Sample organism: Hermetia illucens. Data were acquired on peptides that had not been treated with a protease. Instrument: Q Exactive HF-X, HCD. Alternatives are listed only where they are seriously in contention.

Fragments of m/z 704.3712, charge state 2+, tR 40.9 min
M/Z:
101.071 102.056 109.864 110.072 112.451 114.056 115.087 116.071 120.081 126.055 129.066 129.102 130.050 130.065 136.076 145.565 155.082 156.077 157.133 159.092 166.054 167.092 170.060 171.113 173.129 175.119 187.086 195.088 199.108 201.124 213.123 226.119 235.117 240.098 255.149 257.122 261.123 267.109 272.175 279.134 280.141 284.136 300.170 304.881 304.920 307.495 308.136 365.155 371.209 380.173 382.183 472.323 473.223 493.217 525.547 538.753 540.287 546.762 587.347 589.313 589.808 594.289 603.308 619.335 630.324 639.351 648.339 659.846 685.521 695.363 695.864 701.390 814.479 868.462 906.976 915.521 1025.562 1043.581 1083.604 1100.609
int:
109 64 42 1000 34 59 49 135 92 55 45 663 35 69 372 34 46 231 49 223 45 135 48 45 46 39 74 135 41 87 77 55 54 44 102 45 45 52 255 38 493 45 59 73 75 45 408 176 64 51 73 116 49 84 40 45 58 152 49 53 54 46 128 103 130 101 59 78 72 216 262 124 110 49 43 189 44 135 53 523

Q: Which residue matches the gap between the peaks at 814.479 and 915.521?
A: Spacing 101.042 -> threonine (T), residue mass 101.048.

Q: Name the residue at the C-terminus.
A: It is alanine (A).

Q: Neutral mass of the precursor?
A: Take the m/z, subtract 1.00728, multiply what remains by 2, and you get 1406.728 Da.

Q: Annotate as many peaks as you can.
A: 472.32 is y4+; 587.35 is y5+ +D; 701.39 is y6+ +N; 814.48 is y7+ +I; 915.52 is y8+ +T; 1043.58 is y9+ +Q; 1100.61 is y10+ +G; 619.34 is y11++ +H; 114.06 is b1+ +(ac)-A; 308.14 is b3+ +GH; 365.16 is b4+ +G; 493.22 is b5+ +Q; 546.76 is b10++; 603.31 is b11++ +L; 659.85 is b12++ +L; 1025.56 is y9-H2O+; 594.29 is b11-H2O++; 280.14 is a3+; 695.36 is prec-H2O++; 695.86 is prec-NH3++; 167.09 is internal GH-CO; 195.09 is internal GH; 101.07 is immonium Q; 110.07 is immonium H

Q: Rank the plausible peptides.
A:
- (ac)-AGHGQTINDRLLA - 0.99